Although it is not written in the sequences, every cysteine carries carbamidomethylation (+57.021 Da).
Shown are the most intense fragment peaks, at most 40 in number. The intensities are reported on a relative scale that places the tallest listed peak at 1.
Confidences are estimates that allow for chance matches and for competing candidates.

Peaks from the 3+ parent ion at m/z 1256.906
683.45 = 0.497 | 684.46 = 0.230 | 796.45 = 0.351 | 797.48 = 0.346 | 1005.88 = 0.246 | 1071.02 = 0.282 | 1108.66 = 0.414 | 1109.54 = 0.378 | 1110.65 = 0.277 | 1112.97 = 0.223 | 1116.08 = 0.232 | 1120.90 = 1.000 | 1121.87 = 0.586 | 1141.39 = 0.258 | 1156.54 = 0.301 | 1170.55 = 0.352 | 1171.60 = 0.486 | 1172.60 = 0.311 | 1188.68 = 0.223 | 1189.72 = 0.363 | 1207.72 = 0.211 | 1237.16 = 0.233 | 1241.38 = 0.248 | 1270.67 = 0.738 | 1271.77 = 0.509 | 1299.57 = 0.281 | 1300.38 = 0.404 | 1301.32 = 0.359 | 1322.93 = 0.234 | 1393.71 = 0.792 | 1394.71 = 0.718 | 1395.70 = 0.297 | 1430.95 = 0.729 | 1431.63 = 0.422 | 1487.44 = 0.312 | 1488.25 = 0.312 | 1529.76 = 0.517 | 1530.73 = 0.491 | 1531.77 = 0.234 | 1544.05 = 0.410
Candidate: LGIGQSEDEEIVCVTENDACGVDAVQAILSCTMGK, good, 90%
Molecular formula: C153H254N42O60S4; Theoretical neutral mass: 3767.6998 Da; Intensity explained: 61%; Backbone bonds with an ion: 10 of 34; Order not shown by the fragments: L1-I11, C13-V14, T15-E16, N17-V22, D23-A24, Q26-A27, S30-K35
Fragment ions: {"y6": 683.45, "y6 M+1": 684.46, "y7": 796.45, "y19^2": 1005.88, "y10": 1108.66, "y21^2": 1120.90, "b11": 1171.60, "b11 M+1": 1172.60, "b22^2": 1188.68, "y11": 1207.72, "b23-18^2": 1237.16, "b12": 1270.67, "b12 M+1": 1271.77, "y24^2": 1299.57, "y13": 1393.71, "y13 M+1": 1394.71, "b27^2": 1430.95, "b28^2": 1487.44, "b14": 1529.76, "b14 M+1": 1530.73, "b29^2": 1544.05}

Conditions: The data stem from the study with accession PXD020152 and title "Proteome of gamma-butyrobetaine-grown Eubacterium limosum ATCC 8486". The sample was obtained from Eubacterium limosum. Proteome of Eubacterium limosum grown on gamma-butyrobetaine to identify enzymes for its demethylation. Four biological replicate cultures were analyzed; comparison to lactate-grown cells comes from earlier datasets. The sample was digested using trypsin. Measurements were performed with Orbitrap Fusion as the instrument. Low-resolution MS/MS; allow 0.5 m/z on fragment masses.